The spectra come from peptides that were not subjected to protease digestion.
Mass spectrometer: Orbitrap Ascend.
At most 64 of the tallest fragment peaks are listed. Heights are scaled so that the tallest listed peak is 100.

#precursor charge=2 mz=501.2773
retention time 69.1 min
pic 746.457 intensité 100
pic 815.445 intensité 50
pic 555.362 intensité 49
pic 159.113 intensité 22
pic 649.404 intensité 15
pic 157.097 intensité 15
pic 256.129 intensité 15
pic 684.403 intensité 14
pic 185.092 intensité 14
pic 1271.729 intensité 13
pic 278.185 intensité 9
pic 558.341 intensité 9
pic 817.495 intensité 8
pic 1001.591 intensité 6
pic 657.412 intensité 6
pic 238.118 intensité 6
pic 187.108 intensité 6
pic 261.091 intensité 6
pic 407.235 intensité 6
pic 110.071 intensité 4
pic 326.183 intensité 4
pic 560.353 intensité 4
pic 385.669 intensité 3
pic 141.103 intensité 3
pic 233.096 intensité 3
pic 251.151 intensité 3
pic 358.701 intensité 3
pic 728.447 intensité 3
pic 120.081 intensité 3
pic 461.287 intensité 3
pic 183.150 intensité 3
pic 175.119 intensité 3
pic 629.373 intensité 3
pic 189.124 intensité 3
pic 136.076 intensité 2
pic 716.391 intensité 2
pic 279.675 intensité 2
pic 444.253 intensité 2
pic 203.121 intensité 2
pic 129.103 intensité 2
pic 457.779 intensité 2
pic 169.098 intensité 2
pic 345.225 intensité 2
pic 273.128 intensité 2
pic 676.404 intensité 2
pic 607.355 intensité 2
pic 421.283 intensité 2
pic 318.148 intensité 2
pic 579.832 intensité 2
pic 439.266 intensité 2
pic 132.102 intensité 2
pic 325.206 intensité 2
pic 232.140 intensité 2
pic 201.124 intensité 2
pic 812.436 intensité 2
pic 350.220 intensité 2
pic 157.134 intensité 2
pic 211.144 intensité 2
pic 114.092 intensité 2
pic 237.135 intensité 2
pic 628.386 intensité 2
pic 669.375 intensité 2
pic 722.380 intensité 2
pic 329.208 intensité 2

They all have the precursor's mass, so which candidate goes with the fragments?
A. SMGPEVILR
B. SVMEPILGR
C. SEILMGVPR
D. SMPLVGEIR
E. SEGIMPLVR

B, namely SVMEPILGR. Matching the b and y ions to the spectrum gives 1 for A, 9 for B, 1 for C, 1 for D and 2 for E.

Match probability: 99%
Peak annotations: 175.119 y1; 232.140 y2; 345.225 y3; 555.362 y5; 278.185 y5 2+; 684.403 y6; 815.445 y7; 187.108 b2; 318.148 b3; 169.098 b2-H2O; 159.113 a2